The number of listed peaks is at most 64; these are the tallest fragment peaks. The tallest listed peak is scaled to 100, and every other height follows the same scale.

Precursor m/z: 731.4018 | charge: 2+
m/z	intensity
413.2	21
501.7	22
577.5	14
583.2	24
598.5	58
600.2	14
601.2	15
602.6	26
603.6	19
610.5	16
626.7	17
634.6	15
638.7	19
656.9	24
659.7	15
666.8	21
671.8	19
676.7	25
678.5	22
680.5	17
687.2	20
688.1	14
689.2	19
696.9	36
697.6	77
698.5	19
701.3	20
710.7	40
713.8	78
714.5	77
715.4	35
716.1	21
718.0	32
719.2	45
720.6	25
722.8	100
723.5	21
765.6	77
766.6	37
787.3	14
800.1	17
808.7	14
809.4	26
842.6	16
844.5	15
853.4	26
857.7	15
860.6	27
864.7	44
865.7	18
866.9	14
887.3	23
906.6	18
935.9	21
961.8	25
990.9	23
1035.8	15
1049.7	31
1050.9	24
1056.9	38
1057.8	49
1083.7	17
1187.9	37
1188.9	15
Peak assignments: 501.7 is y4, 602.6 is y5 +T, 765.6 is y6 +Y, 864.7 is y7 +V, 935.9 is y8 +A, 1049.7 is y9 +N, 598.5 is b6, 697.6 is b7 +V, 860.6 is b8 +Y, 961.8 is b9 +T, 1187.9 is b11 +LL, 680.5 is b7-NH3, 842.6 is b8-H2O, 722.8 is parent-H2O^2, 698.5 is b7 M+1, 766.6 is y6 M+1, 865.7 is y7 M+1, 1050.9 is y9 M+1, 1188.9 is b11 M+1
Hits:
1. [+42.0106]-AADLNAVYTLLQK (prob. 99%)
Modified residues: acetylation on the N-terminus
Matched intensity: 38%
Cleavages seen: 7 of 12
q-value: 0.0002
Order not fixed by the main ion series: A1-L4, Q12-K13

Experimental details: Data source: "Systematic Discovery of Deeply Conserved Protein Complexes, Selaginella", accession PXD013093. The biological material was derived from Selaginella moellendorffii. The sample: run type: fraction series; material: green tissue; extract: native protein extract, size exclusion chromatography; fraction: SEC fraction 05. Protein cleavage by trypsin. MS used: Orbitrap Fusion Lumos. Fragment masses are of low resolution, good to about 0.5 m/z.